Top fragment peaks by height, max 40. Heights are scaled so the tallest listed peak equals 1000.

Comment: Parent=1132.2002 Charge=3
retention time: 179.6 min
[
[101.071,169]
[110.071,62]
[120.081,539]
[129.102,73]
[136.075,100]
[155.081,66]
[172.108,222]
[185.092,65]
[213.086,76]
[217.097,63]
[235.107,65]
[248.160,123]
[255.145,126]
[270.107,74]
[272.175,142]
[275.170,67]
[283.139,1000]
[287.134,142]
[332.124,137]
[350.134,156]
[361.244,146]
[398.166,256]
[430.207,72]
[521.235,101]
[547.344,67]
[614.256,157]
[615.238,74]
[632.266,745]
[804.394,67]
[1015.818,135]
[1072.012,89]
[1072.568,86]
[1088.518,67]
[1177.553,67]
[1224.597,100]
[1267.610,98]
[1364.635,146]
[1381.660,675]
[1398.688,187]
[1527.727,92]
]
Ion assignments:
- 283.139: internal PGQ
- 632.266: b6
- 1381.660: y23++
- 120.081: Imm-F
- 398.166: internal DPGQ
- 1398.688: y12
- 101.071: Imm-Q
- 614.256: b6-H2O
- 350.134: b3
- 361.244: y3
- 332.124: b3-H2O
- 248.160: y2
- 136.075: Imm-Y
- 1267.610: y21++
- 1527.727: y13
- 1072.568: y9
- 213.086: internal DP
- 615.238: b6-NH3
- 270.107: internal DPG
- 129.102: y1-H2O
- 547.344: y5
- 155.081: internal PG
- 235.107: b2
- 185.092: internal DP-CO
- 217.097: b2-H2O
- 110.071: Imm-H
ID: FSDPGQPMSFVLEFHFEPNDYFTNSVLTK via the M+1 peak
How sure: 90%
Could also be: none
Modifications: none
Precursor neutral mass: 3393.579 Da (M+1 peak)

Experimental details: This one is from Homo sapiens. Experimental condition: method: strong cation exchange fractionation; extract: strong cation exchange peptide fraction; fraction: SCX fraction X. Proteins were digested with trypsin. For these spectra the fragmentation method was HCD.